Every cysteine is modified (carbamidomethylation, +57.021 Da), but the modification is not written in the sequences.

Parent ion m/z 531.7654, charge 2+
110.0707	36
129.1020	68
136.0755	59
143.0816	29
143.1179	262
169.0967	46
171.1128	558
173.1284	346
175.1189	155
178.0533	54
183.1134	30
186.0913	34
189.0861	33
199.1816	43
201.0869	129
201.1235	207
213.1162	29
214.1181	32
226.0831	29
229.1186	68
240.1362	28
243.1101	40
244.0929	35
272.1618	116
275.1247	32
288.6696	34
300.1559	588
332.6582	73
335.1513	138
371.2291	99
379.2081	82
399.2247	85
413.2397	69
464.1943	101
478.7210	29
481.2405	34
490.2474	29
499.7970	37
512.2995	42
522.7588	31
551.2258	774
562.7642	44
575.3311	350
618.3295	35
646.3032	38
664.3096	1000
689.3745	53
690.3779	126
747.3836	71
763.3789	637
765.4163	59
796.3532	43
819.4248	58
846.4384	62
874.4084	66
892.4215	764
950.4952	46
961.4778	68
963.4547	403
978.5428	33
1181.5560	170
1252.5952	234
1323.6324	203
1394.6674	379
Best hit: VAEVLSECR (confidence 99%)
Mods: only the fixed ones
Formula: C43H75N13O16S
Monoisotopic mass: 1061.5175 Da
Mass error: -1.2 ppm
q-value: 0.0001
Source protein: Short transient receptor potential channel 4-associated protein (Trpc4ap, Q9JLV2)
Residues: 646-654
Precursor neutral mass: 1061.516 Da
Order taken from the database: none
Fragment annotation: 143.1179 [a2] | 171.1128 [b2] | 173.1284 [internal LS-CO] | 175.1189 [y1] | 183.1134 [internal LS-H2O] | 201.0869 [internal AE] | 201.1235 [internal LS] | 229.1186 [internal EV] | 272.1618 [a3] | 300.1559 [b3] | 332.6582 [y5(2+)] | 335.1513 [y2] | 371.2291 [a4] | 399.2247 [b4] | 413.2397 [internal AEVL] | 464.1943 [y3] | 522.7588 [precursor-H2O(2+)] | 551.2258 [y4] | 646.3032 [y5-H2O] | 664.3096 [y5] | 763.3789 [y6] | 874.4084 [y7-H2O] | 892.4215 [y7] | 963.4547 [y8]

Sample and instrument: The material is from Mus musculus. Sample conditions: strain: GC-1 spermatogonial cell line; material: cell lysate; extract: anti-Flag immunoprecipitation, in-gel digest. Protease: trypsin. Analysis was carried out on Orbitrap Fusion Lumos. Fragment m/z values are singly charged equivalents where a charge could be assigned, and as recorded otherwise.